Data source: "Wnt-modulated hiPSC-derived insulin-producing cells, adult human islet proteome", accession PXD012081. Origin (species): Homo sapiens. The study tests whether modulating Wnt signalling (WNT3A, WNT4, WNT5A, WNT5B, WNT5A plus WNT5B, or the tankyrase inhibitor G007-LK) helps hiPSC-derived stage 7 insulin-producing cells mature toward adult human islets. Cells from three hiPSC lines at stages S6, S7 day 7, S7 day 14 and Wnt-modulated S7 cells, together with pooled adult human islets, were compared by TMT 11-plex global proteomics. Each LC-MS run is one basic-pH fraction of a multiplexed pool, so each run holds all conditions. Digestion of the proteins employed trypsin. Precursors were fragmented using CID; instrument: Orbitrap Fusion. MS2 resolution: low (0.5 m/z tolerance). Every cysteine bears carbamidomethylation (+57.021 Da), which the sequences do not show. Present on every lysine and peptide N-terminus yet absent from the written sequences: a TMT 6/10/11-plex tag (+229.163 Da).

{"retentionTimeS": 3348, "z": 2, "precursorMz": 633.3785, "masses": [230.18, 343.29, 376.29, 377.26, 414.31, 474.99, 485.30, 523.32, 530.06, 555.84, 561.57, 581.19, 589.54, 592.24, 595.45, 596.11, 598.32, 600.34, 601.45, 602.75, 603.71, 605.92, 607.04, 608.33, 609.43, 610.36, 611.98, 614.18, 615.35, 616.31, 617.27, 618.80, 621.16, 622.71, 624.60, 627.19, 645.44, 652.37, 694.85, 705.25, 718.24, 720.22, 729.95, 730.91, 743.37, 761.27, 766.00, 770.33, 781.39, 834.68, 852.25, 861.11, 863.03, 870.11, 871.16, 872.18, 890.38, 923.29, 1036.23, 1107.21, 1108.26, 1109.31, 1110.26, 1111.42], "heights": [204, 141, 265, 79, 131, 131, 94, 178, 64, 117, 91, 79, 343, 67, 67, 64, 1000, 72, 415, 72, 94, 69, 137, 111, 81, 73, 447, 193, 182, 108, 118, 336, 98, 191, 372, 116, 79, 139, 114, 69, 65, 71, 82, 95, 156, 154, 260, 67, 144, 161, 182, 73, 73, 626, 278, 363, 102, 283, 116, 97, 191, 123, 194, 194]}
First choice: LAAEEFK, more likely than not; IAAEEFK, less likely
Measured neutral mass: 1264.742 Da
Identified fragments for the first candidate: [(343.29, "b1"), (376.29, "y1"), (377.26, "y1 isotope"), (414.31, "b2"), (485.30, "b3"), (523.32, "y2"), (624.60, "p-H2O++"), (652.37, "y3"), (743.37, "b5"), (781.39, "y4"), (890.38, "b6")]